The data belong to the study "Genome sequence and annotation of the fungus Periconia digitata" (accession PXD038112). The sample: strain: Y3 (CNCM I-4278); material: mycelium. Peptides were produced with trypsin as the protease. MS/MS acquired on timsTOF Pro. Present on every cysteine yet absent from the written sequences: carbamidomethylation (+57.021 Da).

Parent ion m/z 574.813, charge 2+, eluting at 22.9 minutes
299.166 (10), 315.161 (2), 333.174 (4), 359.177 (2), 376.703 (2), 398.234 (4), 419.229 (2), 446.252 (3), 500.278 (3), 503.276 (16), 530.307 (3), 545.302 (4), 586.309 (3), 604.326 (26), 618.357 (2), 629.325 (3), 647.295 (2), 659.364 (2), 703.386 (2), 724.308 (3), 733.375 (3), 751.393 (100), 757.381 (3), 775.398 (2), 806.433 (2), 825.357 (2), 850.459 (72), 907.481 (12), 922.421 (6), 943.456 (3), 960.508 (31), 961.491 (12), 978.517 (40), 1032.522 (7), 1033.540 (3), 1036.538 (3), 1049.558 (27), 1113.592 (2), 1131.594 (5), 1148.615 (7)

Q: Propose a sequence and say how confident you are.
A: {"VAQVFTGIEGK": "confident"}

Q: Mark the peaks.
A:
y3: 333.174
y4: 446.252
y5: 503.276
y6: 604.326
y7: 751.393
y8: 850.459
y9: 978.517
y10: 1049.558
b3: 299.166
b4: 398.234
b5: 545.302
y3-H2O: 315.161
y6-H2O: 586.309
y7-H2O: 733.375
y9-H2O: 960.508
y9-NH3: 961.491
y10-NH3: 1032.522
b6-NH3: 629.325
p: 1148.615

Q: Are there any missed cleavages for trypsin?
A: Zero missed sites.

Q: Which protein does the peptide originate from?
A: ATP synthase subunit beta (PDIGIT_LOCUS4140, A0A9W4U8R2), residues 456 to 466.

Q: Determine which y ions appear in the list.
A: y3, y4, y5, y6, y7, y8, y9 and y10.

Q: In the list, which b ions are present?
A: b3, b4 and b5.